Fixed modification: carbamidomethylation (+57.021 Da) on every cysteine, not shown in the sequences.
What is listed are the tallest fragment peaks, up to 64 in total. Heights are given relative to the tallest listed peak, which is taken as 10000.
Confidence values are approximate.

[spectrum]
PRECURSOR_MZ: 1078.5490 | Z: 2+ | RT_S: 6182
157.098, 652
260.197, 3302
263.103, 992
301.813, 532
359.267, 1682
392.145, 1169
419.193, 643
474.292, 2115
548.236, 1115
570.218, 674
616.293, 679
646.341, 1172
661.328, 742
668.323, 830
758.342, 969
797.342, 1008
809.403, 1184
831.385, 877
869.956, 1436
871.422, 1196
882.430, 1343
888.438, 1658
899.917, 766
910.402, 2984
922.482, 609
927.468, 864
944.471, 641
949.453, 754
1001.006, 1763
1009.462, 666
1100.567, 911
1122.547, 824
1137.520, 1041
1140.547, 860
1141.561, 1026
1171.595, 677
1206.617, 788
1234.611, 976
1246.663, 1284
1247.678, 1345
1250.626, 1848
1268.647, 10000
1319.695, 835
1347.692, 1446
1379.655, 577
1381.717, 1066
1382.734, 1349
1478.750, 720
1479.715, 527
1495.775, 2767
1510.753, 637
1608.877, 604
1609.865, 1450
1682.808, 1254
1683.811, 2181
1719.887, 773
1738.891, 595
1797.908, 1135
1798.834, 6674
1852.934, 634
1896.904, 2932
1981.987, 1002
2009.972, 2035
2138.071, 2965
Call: no peptide assigned
Observed mass: 2155.083 Da

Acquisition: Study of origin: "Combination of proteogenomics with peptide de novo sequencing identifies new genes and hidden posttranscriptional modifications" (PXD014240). The sample was obtained from Sordaria macrospora. For digestion, trypsin was used.